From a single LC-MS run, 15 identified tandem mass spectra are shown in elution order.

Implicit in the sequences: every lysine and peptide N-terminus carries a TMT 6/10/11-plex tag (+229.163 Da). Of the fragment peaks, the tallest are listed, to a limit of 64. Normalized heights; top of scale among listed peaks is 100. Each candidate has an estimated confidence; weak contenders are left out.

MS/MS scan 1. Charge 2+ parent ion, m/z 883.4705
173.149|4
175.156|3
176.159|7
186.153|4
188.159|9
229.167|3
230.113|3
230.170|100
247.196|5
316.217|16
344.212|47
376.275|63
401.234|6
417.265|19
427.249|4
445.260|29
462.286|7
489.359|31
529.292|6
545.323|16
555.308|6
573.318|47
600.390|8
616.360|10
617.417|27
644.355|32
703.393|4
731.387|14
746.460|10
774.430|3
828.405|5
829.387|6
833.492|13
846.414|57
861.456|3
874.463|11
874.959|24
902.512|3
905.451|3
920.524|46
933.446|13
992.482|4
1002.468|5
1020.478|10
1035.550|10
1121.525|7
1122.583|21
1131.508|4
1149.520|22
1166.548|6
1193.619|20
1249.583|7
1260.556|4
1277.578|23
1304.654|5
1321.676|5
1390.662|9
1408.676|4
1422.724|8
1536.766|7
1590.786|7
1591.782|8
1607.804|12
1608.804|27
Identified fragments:
376.275	y1 +K
489.359	y2 +L
617.417	y3 +Q
746.460	y4 +E
833.492	y5 +S
920.524	y6 +S
1035.550	y7 +D
1122.583	y8 +S
1193.619	y9 +A
1321.676	y10 +Q
1422.724	y11 +T
344.212	b1 +N
445.260	b2 +T
573.318	b3 +Q
644.355	b4 +A
731.387	b5 +S
846.414	b6 +D
933.446	b7 +S
1020.478	b8 +S
1149.520	b9 +E
1277.578	b10 +Q
1390.662	b11 +L
600.390	y3-NH3
902.512	y6-H2O
1304.654	y10-NH3
427.249	b2-H2O
555.308	b3-H2O
828.405	b6-H2O
829.387	b6-NH3
1002.468	b8-H2O
1131.508	b9-H2O
1260.556	b10-NH3
316.217	a1
417.265	a2
545.323	a3
616.360	a4
703.393	a5
905.451	a7
992.482	a8
1121.525	a9
1249.583	a10
874.463	prec-H2O^2
874.959	prec-NH3^2
230.113	int. TQ
230.170	whole tag
Likeliest peptide: NTQASDSSEQLK [secure]
PTMs: only the fixed ones | Explained intensity: 86% | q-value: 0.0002 | Observed mass: 1764.926 Da | Order taken from the database: none

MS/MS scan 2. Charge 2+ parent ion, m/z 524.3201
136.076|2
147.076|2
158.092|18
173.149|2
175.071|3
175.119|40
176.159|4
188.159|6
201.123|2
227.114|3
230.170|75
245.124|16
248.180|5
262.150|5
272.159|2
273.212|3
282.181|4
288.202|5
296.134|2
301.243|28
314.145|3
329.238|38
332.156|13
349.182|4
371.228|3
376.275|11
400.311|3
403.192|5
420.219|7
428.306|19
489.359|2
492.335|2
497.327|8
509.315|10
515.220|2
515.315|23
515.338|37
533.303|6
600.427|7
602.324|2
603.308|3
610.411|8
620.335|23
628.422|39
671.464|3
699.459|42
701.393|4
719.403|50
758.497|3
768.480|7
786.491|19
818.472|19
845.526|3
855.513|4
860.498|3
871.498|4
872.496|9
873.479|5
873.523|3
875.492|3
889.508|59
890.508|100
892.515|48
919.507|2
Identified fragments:
175.119	y1 +R
262.150	y2 +S
349.182	y3 +S
420.219	y4 +A
533.303	y5 +L
620.335	y6 +S
719.403	y7 +V
329.238	b1 +V
428.306	b2 +V
515.338	b3 +S
628.422	b4 +L
699.459	b5 +A
786.491	b6 +S
873.523	b7 +S
158.092	y1-NH3
245.124	y2-NH3
332.156	y3-NH3
403.192	y4-NH3
602.324	y6-H2O
603.308	y6-NH3
701.393	y7-H2O
497.327	b3-H2O
610.411	b4-H2O
768.480	b6-H2O
855.513	b7-H2O
301.243	a1
400.311	a2
600.427	a4
671.464	a5
758.497	a6
845.526	a7
515.315	prec-H2O^2
147.076	int. SS-CO
175.071	int. SS
201.123	int. SL
272.159	int. SLA
371.228	int. VSLA
230.170	whole tag
Likeliest peptide: VVSLASSR [secure]
PTMs: only the fixed ones | Explained intensity: 64% | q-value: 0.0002 | Observed mass: 1046.626 Da | Order taken from the database: none

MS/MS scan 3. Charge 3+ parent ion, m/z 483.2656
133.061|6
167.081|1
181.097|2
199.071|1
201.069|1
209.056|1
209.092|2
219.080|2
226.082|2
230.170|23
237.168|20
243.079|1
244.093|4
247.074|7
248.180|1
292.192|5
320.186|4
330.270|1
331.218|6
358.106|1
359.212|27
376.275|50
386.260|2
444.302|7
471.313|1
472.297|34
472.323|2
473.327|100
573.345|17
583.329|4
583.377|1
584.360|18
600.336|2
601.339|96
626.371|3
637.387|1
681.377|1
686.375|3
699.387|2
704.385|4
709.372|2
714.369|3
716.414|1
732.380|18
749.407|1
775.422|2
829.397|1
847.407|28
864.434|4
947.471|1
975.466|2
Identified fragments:
376.275	y1 +K
473.327	y2 +P
237.168	y2^2
716.414	y4 +DQ
359.212	b1 +E
472.297	b2 +L
601.339	b3 +E
732.380	b4 +M
847.407	b5 +D
975.466	b6 +Q
583.377	y3-H2O
584.360	y3-NH3
699.387	y4-NH3
583.329	b3-H2O
714.369	b4-H2O
829.397	b5-H2O
331.218	a1
444.302	a2
573.345	a3
704.385	a4
947.471	a6
219.080	int. MD-CO
244.093	int. DQ
247.074	int. MD
230.170	whole tag
Likeliest peptide: ELEMDQPK [secure]
PTMs: only the fixed ones | Explained intensity: 90% | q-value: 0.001 | Observed mass: 1446.775 Da | Order taken from the database: none

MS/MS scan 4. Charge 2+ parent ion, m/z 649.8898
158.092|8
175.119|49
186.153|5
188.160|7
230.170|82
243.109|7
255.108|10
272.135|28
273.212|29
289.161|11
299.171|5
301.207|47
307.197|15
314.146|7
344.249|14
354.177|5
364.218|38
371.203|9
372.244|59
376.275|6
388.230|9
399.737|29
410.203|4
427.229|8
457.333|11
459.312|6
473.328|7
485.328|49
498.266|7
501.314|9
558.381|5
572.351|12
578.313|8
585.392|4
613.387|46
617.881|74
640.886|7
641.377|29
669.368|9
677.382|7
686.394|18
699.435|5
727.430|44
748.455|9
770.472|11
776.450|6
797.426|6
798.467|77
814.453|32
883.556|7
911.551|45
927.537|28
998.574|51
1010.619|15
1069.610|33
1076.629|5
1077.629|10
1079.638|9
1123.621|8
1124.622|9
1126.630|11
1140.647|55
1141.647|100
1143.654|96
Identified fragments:
175.119	y1 +R
289.161	y2 +N
388.230	y3 +V
501.314	y4 +L
572.351	y5 +A
686.394	y6 +N
814.453	y7 +Q
927.537	y8 +I
998.574	y9 +A
301.207	b1 +A
372.244	b2 +A
485.328	b3 +I
613.387	b4 +Q
727.430	b5 +N
798.467	b6 +A
911.551	b7 +L
1010.619	b8 +V
158.092	y1-NH3
272.135	y2-NH3
371.203	y3-NH3
669.368	y6-NH3
797.426	y7-NH3
273.212	a1
344.249	a2
457.333	a3
585.392	a4
699.435	a5
770.472	a6
883.556	a7
640.886	prec-H2O^2
641.377	prec-NH3^2
243.109	int. QN
299.171	int. NAL
314.146	int. QNA
427.229	int. AIQN
230.170	whole tag
Likeliest peptide: AAIQNALVNR [secure]
PTMs: only the fixed ones | Explained intensity: 60% | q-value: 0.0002 | Observed mass: 1297.765 Da | Order taken from the database: none

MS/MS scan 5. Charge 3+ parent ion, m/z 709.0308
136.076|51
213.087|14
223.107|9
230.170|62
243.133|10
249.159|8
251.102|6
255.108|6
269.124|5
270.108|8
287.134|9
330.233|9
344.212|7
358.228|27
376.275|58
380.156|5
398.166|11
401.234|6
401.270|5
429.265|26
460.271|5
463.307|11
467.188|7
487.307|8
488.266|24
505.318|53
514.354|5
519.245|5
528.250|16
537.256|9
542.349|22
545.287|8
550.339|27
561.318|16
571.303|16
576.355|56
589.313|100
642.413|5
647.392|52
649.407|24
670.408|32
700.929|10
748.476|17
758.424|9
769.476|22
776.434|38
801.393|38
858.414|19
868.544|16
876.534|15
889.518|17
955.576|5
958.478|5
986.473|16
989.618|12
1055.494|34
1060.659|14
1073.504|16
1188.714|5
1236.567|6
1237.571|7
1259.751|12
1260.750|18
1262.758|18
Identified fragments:
376.275	y1 +K
505.318	y2 +E
576.355	y3 +A
647.392	y4 +A
776.434	y5 +E
889.518	y6 +L
344.212	b1 +N
401.234	b2 +G
488.266	b3 +S
589.313	b4 +T
801.393	b6 +PD
858.414	b7 +G
986.473	b8 +Q
1073.504	b9 +S
1236.567	b10 +Y
487.307	y2-H2O
758.424	y5-H2O
571.303	b4-H2O
1055.494	b9-H2O
460.271	a3
561.318	a4
958.478	a8
213.087	int. PD
223.107	int. SY-CO
243.133	int. LE
251.102	int. SY
270.108	int. PDG
398.166	int. PDGQ
136.076	imm(Y)
230.170	whole tag
1237.571	b10 isotope
Likeliest peptide: NGSTPDGQSYLEAAEK [secure]
PTMs: only the fixed ones | Explained intensity: 64% | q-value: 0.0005 | Observed mass: 2124.071 Da | Order taken from the database: P5-D6
Further peaks fit a co-eluting peptide: QALQVVSSK, 2+, precursor 709.44. Ions: b2 429.265, y2 463.307, b3 542.349, y3 550.339, y4 649.407, b4 670.408, y5 748.476, b5 769.476, b6 868.544, y6 876.534, b7 955.576, y7 989.618, y8 1060.659

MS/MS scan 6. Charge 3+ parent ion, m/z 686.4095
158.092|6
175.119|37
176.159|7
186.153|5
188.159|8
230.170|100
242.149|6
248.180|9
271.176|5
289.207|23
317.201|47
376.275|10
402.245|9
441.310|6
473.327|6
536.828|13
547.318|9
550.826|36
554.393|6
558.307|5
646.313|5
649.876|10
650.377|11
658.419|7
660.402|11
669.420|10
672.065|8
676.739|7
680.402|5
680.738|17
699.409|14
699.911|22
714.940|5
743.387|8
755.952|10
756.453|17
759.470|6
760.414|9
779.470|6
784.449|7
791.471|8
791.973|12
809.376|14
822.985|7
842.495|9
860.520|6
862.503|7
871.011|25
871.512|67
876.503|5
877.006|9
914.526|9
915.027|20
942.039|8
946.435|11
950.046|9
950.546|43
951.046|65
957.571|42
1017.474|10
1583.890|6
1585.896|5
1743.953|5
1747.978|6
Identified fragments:
175.119	y1 +R
547.318	y5
660.402	y6 +I
759.470	y7 +V
860.520	y8 +T
957.571	y9 +P
714.940	y11^2 +NK
871.011	y15^2
317.201	b1 +S
558.307	b4 +PSG
743.387	b6 +AN
550.826	b7^2 +K
649.876	b9^2 +PT
699.409	b10^2 +V
755.952	b11^2 +I
791.471	b12^2 +A
158.092	y1-NH3
271.176	y2-NH3
862.503	y15-NH3^2
876.503	b14-H2O^2
289.207	a1
680.402	prec-H2O^3
680.738	prec-NH3^3
784.449	int. PSGANK
230.170	whole tag
650.377	b9^2 isotope
699.911	b10^2 isotope
756.453	b11^2 isotope
791.973	b12^2 isotope
877.006	b14-H2O^2 isotope
Likeliest peptide: SPSGANKPTVIATSLR [secure]
PTMs: only the fixed ones | Explained intensity: 55% | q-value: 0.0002 | Observed mass: 2056.207 Da | Order taken from the database: P2-G4, T13-L15

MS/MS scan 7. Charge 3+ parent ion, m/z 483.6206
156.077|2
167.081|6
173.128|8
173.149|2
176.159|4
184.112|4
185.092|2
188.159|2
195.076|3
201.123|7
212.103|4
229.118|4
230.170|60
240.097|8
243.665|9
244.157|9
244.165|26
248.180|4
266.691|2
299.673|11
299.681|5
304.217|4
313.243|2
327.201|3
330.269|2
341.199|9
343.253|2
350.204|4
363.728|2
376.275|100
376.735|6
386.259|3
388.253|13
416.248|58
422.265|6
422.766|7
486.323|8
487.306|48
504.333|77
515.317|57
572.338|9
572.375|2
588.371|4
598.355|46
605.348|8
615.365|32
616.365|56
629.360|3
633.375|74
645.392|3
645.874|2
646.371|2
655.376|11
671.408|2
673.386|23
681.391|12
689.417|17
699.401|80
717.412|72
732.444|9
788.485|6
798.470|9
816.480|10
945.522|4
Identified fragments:
376.275	y1 +K
504.333	y2 +Q
633.375	y3 +E
732.444	y4 +V
416.248	b1 +W
515.317	b2 +V
616.365	b3 +T
717.412	b4 +T
816.480	b5 +V
945.522	b6 +E
486.323	y2-H2O
487.306	y2-NH3
244.157	y2-NH3^2
615.365	y3-H2O
598.355	b3-H2O
699.401	b4-H2O
798.470	b5-H2O
388.253	a1
588.371	a3
689.417	a4
788.485	a5
173.128	int. VT-CO
201.123	int. VT
229.118	int. VE
230.170	whole tag
Likeliest peptide: WVTTVEQK [secure]
PTMs: only the fixed ones | Explained intensity: 79% | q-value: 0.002 | Observed mass: 1447.840 Da | Order taken from the database: none

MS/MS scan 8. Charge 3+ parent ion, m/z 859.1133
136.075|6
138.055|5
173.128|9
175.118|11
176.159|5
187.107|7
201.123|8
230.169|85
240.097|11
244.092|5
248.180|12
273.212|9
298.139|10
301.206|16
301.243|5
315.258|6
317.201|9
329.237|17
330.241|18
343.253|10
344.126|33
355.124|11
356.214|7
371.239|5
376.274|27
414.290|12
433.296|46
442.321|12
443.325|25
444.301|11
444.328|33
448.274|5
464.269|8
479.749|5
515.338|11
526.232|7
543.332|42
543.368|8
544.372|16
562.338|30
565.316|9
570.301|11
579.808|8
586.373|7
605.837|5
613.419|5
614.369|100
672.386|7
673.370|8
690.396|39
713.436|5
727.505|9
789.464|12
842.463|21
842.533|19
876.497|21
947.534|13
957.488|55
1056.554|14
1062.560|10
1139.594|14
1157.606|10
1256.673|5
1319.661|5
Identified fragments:
376.274	y1 +K
433.296	y2 +G
562.338	y3 +E
690.396	y4 +Q
789.464	y5 +V
876.497	y6 +S
947.534	y7 +A
1062.560	y8 +D
1319.661	y10 +EQ
301.206	b1 +A
414.290	b2 +I
543.332	b3 +E
614.369	b4 +A
842.463	b6 +PM
957.488	b7 +D
1056.554	b8 +V
1157.606	b9 +T
1256.673	b10 +V
672.386	y4-H2O
673.370	y4-NH3
1139.594	b9-H2O
273.212	a1
515.338	a3
586.373	a4
173.128	int. VT-CO
187.107	int. SV
201.123	int. VT
244.092	int. QD
298.139	int. EAP
344.126	int. PMD
230.169	whole tag
Likeliest peptide: AIEAPMDVTVEQDASVQEGK [secure]
PTMs: only the fixed ones | Explained intensity: 67% | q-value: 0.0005 | Observed mass: 2574.318 Da | Order taken from the database: P5-M6, E11-Q12

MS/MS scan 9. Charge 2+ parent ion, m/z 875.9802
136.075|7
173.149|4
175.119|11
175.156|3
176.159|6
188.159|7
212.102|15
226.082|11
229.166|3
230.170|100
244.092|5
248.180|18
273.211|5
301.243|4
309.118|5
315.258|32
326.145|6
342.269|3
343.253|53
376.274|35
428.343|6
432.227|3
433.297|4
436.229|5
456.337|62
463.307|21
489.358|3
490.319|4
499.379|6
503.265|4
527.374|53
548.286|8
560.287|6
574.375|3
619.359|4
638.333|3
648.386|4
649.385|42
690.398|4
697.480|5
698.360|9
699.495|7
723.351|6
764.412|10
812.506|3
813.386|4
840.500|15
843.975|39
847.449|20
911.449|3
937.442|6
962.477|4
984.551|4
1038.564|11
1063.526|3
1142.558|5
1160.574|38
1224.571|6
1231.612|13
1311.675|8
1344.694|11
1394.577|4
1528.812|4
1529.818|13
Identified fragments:
376.274	y1 +K
463.307	y2 +S
649.385	y3 +W
764.412	y4 +D
911.449	y5 +M[Oxidation]
1224.571	y8 +PTD
343.253	b1 +I
456.337	b2 +L
527.374	b3 +A
840.500	b6 +PTD
847.449	y5-CH4SO
962.477	y6-CH4SO
1063.526	y7-CH4SO
1160.574	y8-CH4SO
1231.612	y9-CH4SO
1344.694	y10-CH4SO
1038.564	b8-CH4SO
1311.675	b10-CH4SO
315.258	a1
428.343	a2
499.379	a3
812.506	a6
843.975	prec-CH4SO^2
230.170	whole tag
Likeliest peptide: ILAPTDM[Oxidation]DWSK [probable]
PTMs: oxidation on M7 | Explained intensity: 72% | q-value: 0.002 | Observed mass: 1749.946 Da | Order taken from the database: P4-D6

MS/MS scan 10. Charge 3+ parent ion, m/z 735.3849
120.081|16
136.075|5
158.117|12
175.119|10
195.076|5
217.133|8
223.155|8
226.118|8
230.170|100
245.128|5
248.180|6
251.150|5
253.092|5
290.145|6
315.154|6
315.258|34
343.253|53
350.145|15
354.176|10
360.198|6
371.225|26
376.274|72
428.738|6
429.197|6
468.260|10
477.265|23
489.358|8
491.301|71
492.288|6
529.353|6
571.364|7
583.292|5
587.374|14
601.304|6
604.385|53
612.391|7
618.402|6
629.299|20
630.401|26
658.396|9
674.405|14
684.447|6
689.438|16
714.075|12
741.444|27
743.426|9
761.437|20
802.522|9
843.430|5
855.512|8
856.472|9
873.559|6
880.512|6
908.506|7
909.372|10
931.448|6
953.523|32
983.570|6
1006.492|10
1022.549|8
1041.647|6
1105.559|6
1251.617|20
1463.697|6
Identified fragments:
376.274	y1 +K
491.301	y2 +D
604.385	y3 +I
741.444	y4 +H
371.225	y4^2
856.472	y5 +D
428.738	y5^2
953.523	y6 +P
477.265	y6^2
931.448	y14^2
343.253	b1 +L
587.374	b3 +PF
674.405	b4 +S
761.437	b5 +S
908.506	b6 +F
1022.549	b7 +N
1251.617	b9 +ND
1463.697	b11 +PD
468.260	y6-H2O^2
583.292	y8-NH3^2
743.426	b5-H2O
315.258	a1
880.512	a6
217.133	int. PF-CO
223.155	int. HI-CO
245.128	int. PF
251.150	int. HI
253.092	int. DH
350.145	int. PDH
120.081	imm(F)
230.170	whole tag
Likeliest peptide: LPFSSFNNDPDHIDK [secure]
PTMs: only the fixed ones | Explained intensity: 71% | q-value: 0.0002 | Observed mass: 2203.133 Da | Order taken from the database: P2-F3, N8-D9

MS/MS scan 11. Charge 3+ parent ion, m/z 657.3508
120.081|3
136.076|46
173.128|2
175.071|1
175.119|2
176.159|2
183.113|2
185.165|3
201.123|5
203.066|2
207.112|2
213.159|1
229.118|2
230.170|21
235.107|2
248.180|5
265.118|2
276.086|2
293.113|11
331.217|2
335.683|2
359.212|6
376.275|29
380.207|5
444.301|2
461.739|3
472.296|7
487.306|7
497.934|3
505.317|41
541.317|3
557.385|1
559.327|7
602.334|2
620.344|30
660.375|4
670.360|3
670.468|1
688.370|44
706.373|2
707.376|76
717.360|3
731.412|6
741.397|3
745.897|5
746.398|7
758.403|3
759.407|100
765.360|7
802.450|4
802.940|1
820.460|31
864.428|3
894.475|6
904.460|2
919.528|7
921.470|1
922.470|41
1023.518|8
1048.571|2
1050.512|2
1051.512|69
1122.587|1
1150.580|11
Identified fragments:
376.275	y1 +K
505.317	y2 +E
620.344	y3 +D
707.376	y4 +S
820.460	y5 +L
919.528	y6 +V
1048.571	y7 +E
359.212	b1 +E
472.296	b2 +L
559.327	b3 +S
688.370	b4 +E
759.407	b5 +A
922.470	b6 +Y
1051.512	b7 +E
1150.580	b8 +V
487.306	y2-H2O
602.334	y3-H2O
802.450	y5-H2O
541.317	b3-H2O
670.360	b4-H2O
741.397	b5-H2O
904.460	b6-H2O
331.217	a1
444.301	a2
660.375	a4
731.412	a5
894.475	a6
1023.518	a7
1122.587	a8
173.128	int. LS-CO
175.071	int. SD-CO
183.113	int. LS-H2O
185.165	int. VL-CO
201.123	int. LS
203.066	int. SD
207.112	int. AY-CO
213.159	int. VL
229.118	int. EV
235.107	int. AY
265.118	int. YE-CO
293.113	int. YE
136.076	imm(Y)
230.170	whole tag
Likeliest peptide: ELSEAYEVLSDEK [secure]
PTMs: only the fixed ones | Explained intensity: 91% | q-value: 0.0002 | Observed mass: 1969.031 Da | Order taken from the database: none

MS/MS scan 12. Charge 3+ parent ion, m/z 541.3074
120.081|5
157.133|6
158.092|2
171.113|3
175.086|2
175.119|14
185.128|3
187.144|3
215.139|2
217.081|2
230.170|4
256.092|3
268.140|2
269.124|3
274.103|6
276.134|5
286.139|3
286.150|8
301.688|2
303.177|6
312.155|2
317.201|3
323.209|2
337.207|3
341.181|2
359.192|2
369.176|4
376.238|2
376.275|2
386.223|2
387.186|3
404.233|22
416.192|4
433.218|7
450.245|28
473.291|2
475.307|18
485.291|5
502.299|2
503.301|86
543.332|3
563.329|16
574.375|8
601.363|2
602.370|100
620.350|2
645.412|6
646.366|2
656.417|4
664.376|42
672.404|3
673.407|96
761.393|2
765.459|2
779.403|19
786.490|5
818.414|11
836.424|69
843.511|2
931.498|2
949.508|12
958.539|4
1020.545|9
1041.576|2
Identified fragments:
175.119	y1 +R
303.177	y2 +Q
450.245	y3 +F
563.329	y4 +L
664.376	y5 +T
779.403	y6 +D
836.424	y7 +G
949.508	y8 +L
1020.545	y9 +A
317.201	b1 +S
404.233	b2 +S
503.301	b3 +V
602.370	b4 +V
673.407	b5 +A
786.490	b6 +L
843.511	b7 +G
958.539	b8 +D
158.092	y1-NH3
286.150	y2-NH3
433.218	y3-NH3
646.366	y5-H2O
761.393	y6-H2O
818.414	y7-H2O
931.498	y8-H2O
386.223	b2-H2O
485.291	b3-H2O
1041.576	b9-H2O
376.238	a2
475.307	a3
574.375	a4
645.412	a5
157.133	int. AL-CO
171.113	int. VA
185.128	int. AL
187.144	int. TL-CO
215.139	int. TL
217.081	int. DT
256.092	int. GDT-H2O
274.103	int. GDT
276.134	int. FQ
286.139	int. LGD
387.186	int. LGDT
120.081	imm(F)
230.170	whole tag
Likeliest peptide: SSVVALGDTLFQR [secure]
PTMs: only the fixed ones | Explained intensity: 93% | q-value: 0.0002 | Observed mass: 1620.900 Da | Order taken from the database: none

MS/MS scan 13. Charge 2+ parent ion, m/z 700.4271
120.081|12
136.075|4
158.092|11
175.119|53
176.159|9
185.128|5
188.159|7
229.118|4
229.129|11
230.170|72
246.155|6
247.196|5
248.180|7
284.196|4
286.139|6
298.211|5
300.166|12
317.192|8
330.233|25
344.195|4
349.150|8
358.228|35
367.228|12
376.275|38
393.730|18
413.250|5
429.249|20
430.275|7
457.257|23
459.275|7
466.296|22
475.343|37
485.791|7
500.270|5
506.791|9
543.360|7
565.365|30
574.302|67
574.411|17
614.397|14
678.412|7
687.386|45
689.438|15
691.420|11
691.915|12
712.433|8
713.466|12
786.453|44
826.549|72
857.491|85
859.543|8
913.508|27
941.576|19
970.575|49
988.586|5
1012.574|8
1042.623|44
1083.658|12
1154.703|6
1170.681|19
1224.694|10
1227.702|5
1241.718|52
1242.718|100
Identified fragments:
175.119	y1 +R
246.155	y2 +A
317.192	y3 +A
430.275	y4 +L
543.360	y5 +L
614.397	y6 +A
713.466	y7 +V
826.549	y8 +L
941.576	y9 +D
1042.623	y10 +T
358.228	b1 +Q
459.275	b2 +T
574.302	b3 +D
687.386	b4 +L
786.453	b5 +V
857.491	b6 +A
970.575	b7 +L
1083.658	b8 +L
1154.703	b9 +A
158.092	y1-NH3
229.129	y2-NH3
300.166	y3-NH3
413.250	y4-NH3
330.233	a1
691.420	prec-H2O^2
691.915	prec-NH3^2
185.128	int. AL
229.118	int. DL
284.196	int. LVA
298.211	int. ALL
230.170	whole tag
Likeliest peptide: QTDLVALLAAR [secure]
PTMs: only the fixed ones | Explained intensity: 58% | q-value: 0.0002 | Observed mass: 1398.840 Da | Order taken from the database: none

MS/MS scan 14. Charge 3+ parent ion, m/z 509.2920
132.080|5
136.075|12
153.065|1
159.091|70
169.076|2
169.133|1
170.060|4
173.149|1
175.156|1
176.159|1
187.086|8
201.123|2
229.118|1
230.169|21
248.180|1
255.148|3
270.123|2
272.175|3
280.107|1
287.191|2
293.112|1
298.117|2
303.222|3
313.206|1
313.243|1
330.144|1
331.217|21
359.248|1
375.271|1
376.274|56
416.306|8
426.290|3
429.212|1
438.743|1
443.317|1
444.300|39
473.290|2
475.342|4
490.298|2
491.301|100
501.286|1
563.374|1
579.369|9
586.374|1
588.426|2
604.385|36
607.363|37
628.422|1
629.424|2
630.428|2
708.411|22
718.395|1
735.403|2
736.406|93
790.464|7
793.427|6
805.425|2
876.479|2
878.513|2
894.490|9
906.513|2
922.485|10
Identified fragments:
376.274	y1 +K
491.301	y2 +D
604.385	y3 +L
790.464	y4 +W
331.217	b1 +T
444.300	b2 +I
607.363	b3 +Y
736.406	b4 +E
922.485	b5 +W
359.248	y1-NH3
473.290	y2-H2O
586.374	y3-H2O
426.290	b2-H2O
718.395	b4-H2O
303.222	a1
416.306	a2
579.369	a3
708.411	a4
894.490	a5
201.123	int. LD-CO
229.118	int. LD
293.112	int. YE
429.212	int. EWL
136.075	imm(Y)
159.091	imm(W)
230.169	whole tag
Likeliest peptide: TIYEWLDK [secure]
PTMs: only the fixed ones | Explained intensity: 88% | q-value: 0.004 | Observed mass: 1524.854 Da | Order taken from the database: none

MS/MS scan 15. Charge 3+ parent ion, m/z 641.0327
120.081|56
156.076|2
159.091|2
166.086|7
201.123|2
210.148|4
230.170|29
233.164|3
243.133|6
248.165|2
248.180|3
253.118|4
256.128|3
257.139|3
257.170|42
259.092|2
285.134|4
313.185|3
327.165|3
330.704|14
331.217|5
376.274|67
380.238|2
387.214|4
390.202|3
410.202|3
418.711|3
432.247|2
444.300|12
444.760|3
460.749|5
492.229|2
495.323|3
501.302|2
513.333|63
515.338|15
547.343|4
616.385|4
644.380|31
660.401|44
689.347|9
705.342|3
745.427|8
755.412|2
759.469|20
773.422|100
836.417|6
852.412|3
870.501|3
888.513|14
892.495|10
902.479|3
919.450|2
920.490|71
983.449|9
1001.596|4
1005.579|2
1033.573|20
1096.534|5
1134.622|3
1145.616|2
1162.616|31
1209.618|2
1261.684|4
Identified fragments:
376.274	y1 +K
513.333	y2 +H
257.170	y2^2
660.401	y3 +F
330.704	y3^2
759.469	y4 +V
380.238	y4^2
888.513	y5 +E
444.760	y5^2
1001.596	y6 +L
501.302	y6^2
331.217	b1 +T
444.300	b2 +I
515.338	b3 +A
644.380	b4 +E
773.422	b5 +E
920.490	b6 +F
1033.573	b7 +L
1162.616	b8 +E
1261.684	b9 +V
495.323	y2-H2O
870.501	y5-H2O
755.412	b5-H2O
902.479	b6-H2O
616.385	a4
745.427	a5
892.495	a6
1005.579	a7
1134.622	a8
243.133	int. LE
257.139	int. FH-CO
259.092	int. EE
285.134	int. FH
390.202	int. EFL
120.081	imm(F)
230.170	whole tag
Likeliest peptide: TIAEEFLEVFHK [secure]
PTMs: only the fixed ones | Explained intensity: 87% | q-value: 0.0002 | Observed mass: 1920.076 Da | Order taken from the database: none

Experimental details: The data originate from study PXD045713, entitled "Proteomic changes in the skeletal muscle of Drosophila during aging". Sample: Drosophila melanogaster. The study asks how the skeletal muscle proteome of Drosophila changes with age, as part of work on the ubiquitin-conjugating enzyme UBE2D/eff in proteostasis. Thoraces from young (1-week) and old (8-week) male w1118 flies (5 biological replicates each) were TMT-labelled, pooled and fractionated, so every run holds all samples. Sample details: run type: fraction series; strain: w1118; material: thorax (skeletal muscle), male; mixed conditions: age 1 week and 8 weeks; fraction: 2. Proteins were digested with trypsin. How were the spectra acquired? On Orbitrap Fusion, using HCD.